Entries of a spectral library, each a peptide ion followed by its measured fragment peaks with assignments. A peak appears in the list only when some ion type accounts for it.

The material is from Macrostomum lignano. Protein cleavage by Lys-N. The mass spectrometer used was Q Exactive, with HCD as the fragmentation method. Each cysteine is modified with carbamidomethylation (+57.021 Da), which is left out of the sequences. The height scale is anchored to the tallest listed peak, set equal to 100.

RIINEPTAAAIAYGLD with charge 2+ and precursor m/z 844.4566
134.045[3%] = y1
136.076[52%] = imm Y
143.118[26%] = internal-GL-CO
157.134[6%] = internal-AI-CO
171.113[29%] = internal-GL
185.129[9%] = internal-AI
207.113[12%] = internal-AY-CO
221.093[17%] = internal-YG
235.108[14%] = internal-AY
247.129[28%] = y2
256.166[7%] = internal-AAI
270.193[2%] = b2
292.129[30%] = internal-AYG
304.150[11%] = y3
327.203[2%] = internal-AAAI
334.176[15%] = internal-YGL
383.277[5%] = b3
405.214[10%] = internal-IAYG
412.220[4%] = internal-PTAAA
439.249[44%] = b8-H2O²⁺
448.254[26%] = b8²⁺
449.204[2%] = y4-H2O
467.214[17%] = y4
474.767[7%] = b9-H2O²⁺
475.261[7%] = b9-NH3²⁺
483.773[91%] = b9²⁺
497.319[5%] = b4
510.286[6%] = b10-H2O²⁺
510.779[8%] = b10-NH3²⁺
519.291[80%] = b10²⁺
525.304[3%] = internal-PTAAAI
538.251[4%] = y5
575.833[22%] = b11²⁺
598.367[6%] = a5
611.352[12%] = b12²⁺
626.363[21%] = b5
806.455[5%] = b7-H2O
824.463[6%] = b7
867.505[4%] = a8
877.490[2%] = b8-H2O
895.500[16%] = b8
938.542[6%] = a9
966.538[23%] = b9
1009.580[13%] = a10
1020.555[2%] = b10-NH3
1037.575[100%] = b10
1122.665[31%] = a11
1150.660[33%] = b11
1193.701[23%] = a12
1221.696[47%] = b12
1356.767[7%] = a13
1384.759[9%] = b13
1413.792[3%] = a14
1441.781[16%] = b14
Match confidence: 99%

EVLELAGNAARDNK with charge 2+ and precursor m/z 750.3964
102.056[8%] = a1
129.103[100%] = y1-H2O
130.087[3%] = y1-NH3
147.113[5%] = y1
201.124[39%] = a2
211.108[8%] = b2-H2O
213.160[3%] = internal-VL
215.139[9%] = internal-LE-CO
229.119[46%] = b2
243.134[37%] = internal-LE
243.145[3%] = y2-H2O
261.157[13%] = y2
324.192[18%] = b3-H2O
342.203[18%] = b3
356.216[8%] = internal-LEL
443.251[3%] = a4
453.235[10%] = b4-H2O
471.246[18%] = b4
515.278[5%] = y10²⁺
532.285[3%] = y4
579.797[5%] = y11²⁺
584.330[3%] = b5
603.322[6%] = y5
636.340[9%] = y12²⁺
674.360[5%] = y6
741.388[5%] = p-H2O²⁺
788.399[5%] = y7
828.401[5%] = y8-NH3
845.424[36%] = y8
899.436[7%] = y9-NH3
916.461[41%] = y9
1012.520[4%] = y10-NH3
1029.545[25%] = y10
1141.565[3%] = y11-NH3
1158.588[13%] = y11
1239.635[4%] = b12
1271.673[6%] = y12
Match confidence: 99%